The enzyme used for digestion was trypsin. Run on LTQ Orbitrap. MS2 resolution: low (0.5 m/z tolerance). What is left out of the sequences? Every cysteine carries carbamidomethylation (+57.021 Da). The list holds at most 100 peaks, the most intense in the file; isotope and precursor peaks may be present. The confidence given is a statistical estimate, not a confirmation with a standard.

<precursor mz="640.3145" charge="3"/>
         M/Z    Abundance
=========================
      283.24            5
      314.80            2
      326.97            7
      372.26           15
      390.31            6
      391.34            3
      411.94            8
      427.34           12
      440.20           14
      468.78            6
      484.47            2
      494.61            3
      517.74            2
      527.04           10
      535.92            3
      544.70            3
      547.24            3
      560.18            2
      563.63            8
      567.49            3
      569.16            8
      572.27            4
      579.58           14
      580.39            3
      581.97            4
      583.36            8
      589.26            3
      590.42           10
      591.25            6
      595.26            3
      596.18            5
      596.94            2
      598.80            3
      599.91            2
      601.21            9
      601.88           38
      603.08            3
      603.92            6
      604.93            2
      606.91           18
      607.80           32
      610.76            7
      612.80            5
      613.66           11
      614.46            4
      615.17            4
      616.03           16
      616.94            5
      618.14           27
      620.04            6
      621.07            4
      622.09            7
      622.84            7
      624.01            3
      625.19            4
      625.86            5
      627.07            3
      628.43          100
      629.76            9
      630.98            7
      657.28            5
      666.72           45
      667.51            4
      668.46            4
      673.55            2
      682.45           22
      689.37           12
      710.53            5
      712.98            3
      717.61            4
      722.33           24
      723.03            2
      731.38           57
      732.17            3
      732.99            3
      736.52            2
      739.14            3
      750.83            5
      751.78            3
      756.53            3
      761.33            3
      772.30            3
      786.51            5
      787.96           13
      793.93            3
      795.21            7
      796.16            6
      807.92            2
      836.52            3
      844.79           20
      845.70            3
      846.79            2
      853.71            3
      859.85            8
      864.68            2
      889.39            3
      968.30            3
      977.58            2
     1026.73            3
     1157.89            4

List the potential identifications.
ETNLES(ph)LPLVDTHSKR
Reliability: almost certain

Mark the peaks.
* 372.26 = y3-H2O or y6++
* 390.31 = y3
* 440.20 = b4-H2O
* 527.04 = y9++
* 563.63 = y14+++
* 569.16 = b5-H2O
* 607.80 = p-H3PO4+++
* 618.14 = y11-H3PO4++
* 628.43 = y5
* 666.72 = y11++
* 682.45 = y12-H3PO4++
* 722.33 = y12-H2O++
* 731.38 = y12++
* 787.96 = y13++
* 844.79 = y14++

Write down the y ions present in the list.
y3, y5, y9, y11, y12, y13 and y14.